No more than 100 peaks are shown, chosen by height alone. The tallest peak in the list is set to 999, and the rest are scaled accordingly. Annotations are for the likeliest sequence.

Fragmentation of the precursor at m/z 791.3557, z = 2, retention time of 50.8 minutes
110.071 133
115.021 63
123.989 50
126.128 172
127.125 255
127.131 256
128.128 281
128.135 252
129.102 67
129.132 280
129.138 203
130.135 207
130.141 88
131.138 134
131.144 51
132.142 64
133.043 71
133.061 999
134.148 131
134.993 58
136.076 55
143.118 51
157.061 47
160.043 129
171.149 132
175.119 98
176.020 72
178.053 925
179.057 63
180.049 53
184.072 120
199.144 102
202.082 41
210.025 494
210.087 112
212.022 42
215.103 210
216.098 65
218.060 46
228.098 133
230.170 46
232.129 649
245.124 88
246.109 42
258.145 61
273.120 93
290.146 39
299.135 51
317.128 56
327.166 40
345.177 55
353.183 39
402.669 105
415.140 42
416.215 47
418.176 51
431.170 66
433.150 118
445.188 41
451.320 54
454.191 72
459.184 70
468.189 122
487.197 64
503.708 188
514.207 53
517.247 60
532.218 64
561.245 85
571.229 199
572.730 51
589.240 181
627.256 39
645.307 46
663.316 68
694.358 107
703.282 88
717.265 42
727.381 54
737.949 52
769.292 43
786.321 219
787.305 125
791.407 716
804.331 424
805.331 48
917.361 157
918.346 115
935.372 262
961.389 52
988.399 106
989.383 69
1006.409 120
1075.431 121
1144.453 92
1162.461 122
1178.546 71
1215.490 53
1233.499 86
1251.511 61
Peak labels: tag reporter at 126.128; tag reporter at 127.125; tag reporter at 127.131; tag reporter at 128.128; tag reporter at 128.135; tag reporter at 129.132; tag reporter at 129.138; tag reporter at 130.135; tag reporter at 130.141; tag reporter at 131.138; tag reporter at 131.144; tag reporter at 132.142; immonium C(cam) at 133.043; tag reporter at 134.148; b3-H2O at 184.072; b3 at 202.082; y2-NH3 at 215.103; internal SGA at 216.098; internal ASS-H2O at 228.098; y2 at 232.129; a4 at 245.124; internal ASS at 246.109; internal SAV at 258.145; b4 at 273.120; internal C[+57.0215]GV at 317.128; internal SSAV at 345.177; b5-H2O at 415.140; internal NTMA at 418.176; internal C[+57.0215]GVN at 431.170; b5 at 433.150; a7 at 561.245; b7-H2O at 571.229; b7 at 589.240; b8 at 703.282; b9-H2O at 786.321; b9-NH3 at 787.305; b9 at 804.331; b9+i at 805.331; b10-H2O at 917.361; b10-NH3 at 918.346; b10 at 935.372; b11-H2O at 988.399; b11-NH3 at 989.383; b11 at 1006.409; b12-H2O at 1075.431; b13-H2O at 1162.461; b14-H2O at 1233.499; b14 at 1251.511
Peptide candidates:
* GSGAC[+57.0215]GVNTMASSAVVN (99%)
Modifications: carbamidomethylation on C5
Backbone bonds with an ion: 10 of 16
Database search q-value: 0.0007
Order not shown by the fragments: G1-G3, G6-V7, S12-A14, V16-N17

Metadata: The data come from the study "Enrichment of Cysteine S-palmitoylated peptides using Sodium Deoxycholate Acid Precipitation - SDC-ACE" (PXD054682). The study covers Acyrthosiphon pisum and Mus musculus. The sample: material: tissue membrane protein fraction (pooled TMT mix of six tissues); tmt channels: kidney, heart, brain, liver, brown adipose tissue, white adipose tissue (2 replicates each), tissue mixture; extract: SDC-ACE enriched de-palmitoylated peptides; method: TMTpro labelling, high pH RP fractionation, Orbitrap Exploris 480, HCD; fraction: high pH fraction 04. Peptides were generated by digestion with trypsin. The data were collected using HCD fragmentation.